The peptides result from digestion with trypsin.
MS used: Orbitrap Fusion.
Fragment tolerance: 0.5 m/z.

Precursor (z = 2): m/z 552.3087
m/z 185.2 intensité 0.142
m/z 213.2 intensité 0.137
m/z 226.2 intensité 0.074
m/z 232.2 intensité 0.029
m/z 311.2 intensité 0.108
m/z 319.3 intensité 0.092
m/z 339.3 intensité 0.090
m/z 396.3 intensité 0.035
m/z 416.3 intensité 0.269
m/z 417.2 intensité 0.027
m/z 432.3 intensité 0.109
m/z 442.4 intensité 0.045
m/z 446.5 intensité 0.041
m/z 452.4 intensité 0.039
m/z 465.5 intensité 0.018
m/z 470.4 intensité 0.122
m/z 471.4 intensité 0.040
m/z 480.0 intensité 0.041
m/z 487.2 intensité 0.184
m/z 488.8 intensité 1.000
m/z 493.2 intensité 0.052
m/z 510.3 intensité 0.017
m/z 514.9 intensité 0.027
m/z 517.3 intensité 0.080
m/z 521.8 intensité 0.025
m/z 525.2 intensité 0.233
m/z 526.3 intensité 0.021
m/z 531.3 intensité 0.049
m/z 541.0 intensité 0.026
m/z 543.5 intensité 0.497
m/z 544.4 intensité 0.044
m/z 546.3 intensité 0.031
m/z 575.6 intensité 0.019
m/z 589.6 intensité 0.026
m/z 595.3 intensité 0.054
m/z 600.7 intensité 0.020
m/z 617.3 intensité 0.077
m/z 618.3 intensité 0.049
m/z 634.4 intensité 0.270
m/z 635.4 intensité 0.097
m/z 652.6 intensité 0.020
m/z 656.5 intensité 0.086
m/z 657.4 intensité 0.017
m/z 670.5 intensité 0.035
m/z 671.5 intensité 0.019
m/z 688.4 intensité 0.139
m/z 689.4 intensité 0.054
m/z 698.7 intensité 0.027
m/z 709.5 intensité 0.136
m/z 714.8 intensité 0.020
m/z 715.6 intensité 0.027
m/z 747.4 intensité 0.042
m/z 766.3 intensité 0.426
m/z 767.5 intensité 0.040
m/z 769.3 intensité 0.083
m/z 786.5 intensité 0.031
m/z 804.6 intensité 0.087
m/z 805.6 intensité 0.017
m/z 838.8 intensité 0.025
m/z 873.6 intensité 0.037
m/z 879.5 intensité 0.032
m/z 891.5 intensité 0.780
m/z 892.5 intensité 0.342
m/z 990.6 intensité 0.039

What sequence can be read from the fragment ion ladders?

The precursor ion at m/z 552.3087 carries charge 2+, so its neutral mass is 1102.603 Da.

The y ions, taken from the C-terminus, build up from water plus a proton (19.018):
y(n) 319.3: +300.3 = a gap (could be H + Y, or N + W, in either order)
y(n) 416.3: +97.0 = P
y(n) 487.2: +70.9 = A
y(n) 634.4: +147.2 = F
y(n) 747.4: +113.0 = L/I
y(n) 804.6: +57.2 = G
y(n) 891.5: +86.9 = S
y(n) 990.6: +99.1 = V
How far from the last y ion to MH+? 113.0 = L/I

b ions: N-terminus first, starting mass one proton (1.007):
b2 213.2: +212.2 = a gap (could be D + P, or L/I + V, in either order)
b(n) 470.4: +257.2 = a gap (could be A + W, or C(+57.02) + P, or E + K/Q, or R + T, in either order)
b(n) 688.4: +218.0 = a gap (could be A + F, or A + M(+15.99), or M + S, in either order)

These steps get as far as LVSGLFAP[300.3], leaving the gaps open. Read L as L or I.

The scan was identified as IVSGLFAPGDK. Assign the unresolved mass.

300.3 = GDK (calculated 300.143)
Total: 1102.602 Da calculated, 1102.603 Da from the precursor.

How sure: confident
Interpreted peaks: 185.2 is a2; 213.2 is b2; 319.3 is y3; 339.3 is b4-H2O; 416.3 is y4; 417.2 is y4 isotope; 452.4 is b5-H2O; 470.4 is b5; 471.4 is b5 isotope; 487.2 is y5; 543.5 is parent-H2O++; 634.4 is y6; 635.4 is y6 isotope; 670.5 is b7-H2O; 671.5 is b7-H2O isotope; 688.4 is b7; 689.4 is b7 isotope; 747.4 is y7; 786.5 is y8-H2O; 804.6 is y8; 805.6 is y8 isotope; 891.5 is y9; 892.5 is y9 isotope; 990.6 is y10